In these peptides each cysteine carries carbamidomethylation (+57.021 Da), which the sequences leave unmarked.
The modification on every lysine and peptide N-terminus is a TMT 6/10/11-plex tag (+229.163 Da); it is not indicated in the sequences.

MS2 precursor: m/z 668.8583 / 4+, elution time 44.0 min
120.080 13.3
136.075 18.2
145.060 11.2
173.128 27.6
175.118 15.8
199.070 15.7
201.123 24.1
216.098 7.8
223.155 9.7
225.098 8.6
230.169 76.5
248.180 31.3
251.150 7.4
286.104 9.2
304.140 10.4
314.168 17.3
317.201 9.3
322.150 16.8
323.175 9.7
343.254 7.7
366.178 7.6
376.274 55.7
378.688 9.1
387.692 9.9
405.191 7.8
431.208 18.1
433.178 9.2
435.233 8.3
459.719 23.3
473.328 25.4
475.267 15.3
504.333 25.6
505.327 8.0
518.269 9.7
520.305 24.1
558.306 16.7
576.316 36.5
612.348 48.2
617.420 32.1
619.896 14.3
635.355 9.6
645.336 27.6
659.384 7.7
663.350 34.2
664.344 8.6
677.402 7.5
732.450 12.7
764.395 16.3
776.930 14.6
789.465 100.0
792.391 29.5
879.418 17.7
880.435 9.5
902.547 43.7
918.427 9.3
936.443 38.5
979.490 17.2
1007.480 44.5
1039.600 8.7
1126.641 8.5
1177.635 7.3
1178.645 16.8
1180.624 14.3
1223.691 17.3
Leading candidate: SGTTSESGALSLEPSHIGDLQK (0.99)
Monoisotopic mass: 2671.4070 Da | Error: -1.1 ppm | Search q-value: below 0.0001 | Protein: FMR1-interacting protein NUFIP2 (NUFIP2, Q7Z417) | Position in protein: 582-603 | Neutral mass: 2671.404 Da | Residues the ladder does not order: G2-T3, S11-E13
Peak annotations: 145.060 is int(SG) | 173.128 is int(LS-CO) | 201.123 is int(LS) | 216.098 is int(SGA) | 223.155 is int(HI-CO) | 225.098 is int(SH) | 230.169 is cleaved tag | 251.150 is int(HI) | 304.140 is int(PSH-H2O) | 317.201 is b1 | 322.150 is int(PSH) | 376.274 is y1 | 435.233 is int(PSHI) | 475.267 is b3 | 504.333 is y2 | 520.305 is y7++ | 558.306 is b4-H2O | 576.316 is b4 | 612.348 is y9++ | 617.420 is y3 | 635.355 is a5 | 645.336 is b5-H2O | 663.350 is b5 | 732.450 is y4 | 764.395 is a6 | 776.930 is y12++ | 789.465 is y5 | 792.391 is b6 | 879.418 is b7 | 902.547 is y6 | 918.427 is b8-H2O | 936.443 is b8 | 979.490 is a9 | 1007.480 is b9 | 1039.600 is y7 | 1126.641 is y8 | 1223.691 is y9

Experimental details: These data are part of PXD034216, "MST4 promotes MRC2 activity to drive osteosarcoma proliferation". The biological source of the sample is Homo sapiens. Recorded for this sample: strain: SaOS-2; material: osteosarcoma cells; tmt mix: MST4 overexpression and empty vector control, three replicates each. Cleavage enzyme: trypsin. Which instrument and fragmentation? Orbitrap Fusion and HCD.